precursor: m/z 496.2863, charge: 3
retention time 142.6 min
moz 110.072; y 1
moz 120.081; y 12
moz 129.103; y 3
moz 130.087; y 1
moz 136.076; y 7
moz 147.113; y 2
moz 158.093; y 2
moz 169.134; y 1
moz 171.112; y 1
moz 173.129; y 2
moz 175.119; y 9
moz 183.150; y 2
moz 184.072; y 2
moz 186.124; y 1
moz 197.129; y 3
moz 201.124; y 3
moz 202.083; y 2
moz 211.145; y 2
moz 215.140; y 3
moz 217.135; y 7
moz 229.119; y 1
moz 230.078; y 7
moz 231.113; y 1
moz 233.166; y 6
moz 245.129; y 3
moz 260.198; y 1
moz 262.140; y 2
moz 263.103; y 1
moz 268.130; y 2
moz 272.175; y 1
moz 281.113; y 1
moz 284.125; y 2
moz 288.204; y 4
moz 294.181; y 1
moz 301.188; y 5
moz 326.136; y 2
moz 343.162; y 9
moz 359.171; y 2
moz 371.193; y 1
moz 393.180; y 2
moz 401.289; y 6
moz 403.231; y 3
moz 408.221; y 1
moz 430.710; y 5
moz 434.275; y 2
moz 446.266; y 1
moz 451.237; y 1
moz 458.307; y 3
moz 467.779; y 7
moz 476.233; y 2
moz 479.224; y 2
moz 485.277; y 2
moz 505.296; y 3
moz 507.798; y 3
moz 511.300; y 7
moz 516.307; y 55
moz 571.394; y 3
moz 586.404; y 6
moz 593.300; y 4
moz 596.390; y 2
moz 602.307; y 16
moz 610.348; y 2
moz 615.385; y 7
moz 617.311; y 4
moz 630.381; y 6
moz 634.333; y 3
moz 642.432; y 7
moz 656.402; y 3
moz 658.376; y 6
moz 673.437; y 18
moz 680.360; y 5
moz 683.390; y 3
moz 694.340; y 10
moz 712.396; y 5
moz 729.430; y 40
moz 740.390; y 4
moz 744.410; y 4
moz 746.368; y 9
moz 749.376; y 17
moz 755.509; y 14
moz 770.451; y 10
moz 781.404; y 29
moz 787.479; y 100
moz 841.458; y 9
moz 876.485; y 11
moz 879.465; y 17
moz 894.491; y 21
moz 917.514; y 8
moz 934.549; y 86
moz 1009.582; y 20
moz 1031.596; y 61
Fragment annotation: 120.081 imm(F), 158.093 y1-NH3, 175.119 y1, 183.150 internal-LP-CO, 201.124 internal-DL-CO, 202.083 a2, 211.145 internal-LP, 217.135 internal-PF-CO, 229.119 internal-DL, 230.078 b2, 245.129 internal-PF, 288.204 y2, 326.136 b3-NH3, 343.162 b3, 359.171 internal-PFN, 401.289 y3, 467.779 y7(2+), 516.307 y8(2+), 586.404 y4, 673.437 y5, 744.410 internal-PFNSK[Carbamidomethyl]I, 770.451 y6-NH3, 787.479 y6, 917.514 y7-NH3, 934.549 y7, 1031.596 y8
Best candidate: NDLLPFNSK[Carbamidomethyl]IIR
Estimated probability: 0.75
Measured neutral mass: 1485.837 Da

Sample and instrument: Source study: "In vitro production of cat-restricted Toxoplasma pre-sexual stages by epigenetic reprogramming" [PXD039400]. The study's record names Homo sapiens and Toxoplasma gondii RH. Conditions of this sample: strain: RH AP2XII-1 mAID / AP2XI-2 mAID; material: infected human foreskin fibroblast cells; genotype: AP2XII-1 and AP2XI-2 conditional double knockdown (auxin-inducible degron); treatment: indole-3-acetic acid (AP2 depletion); time: 48 h; medium: DMEM with 10% fetal bovine serum. Digestion: trypsin. Instrument used: Q Exactive HF.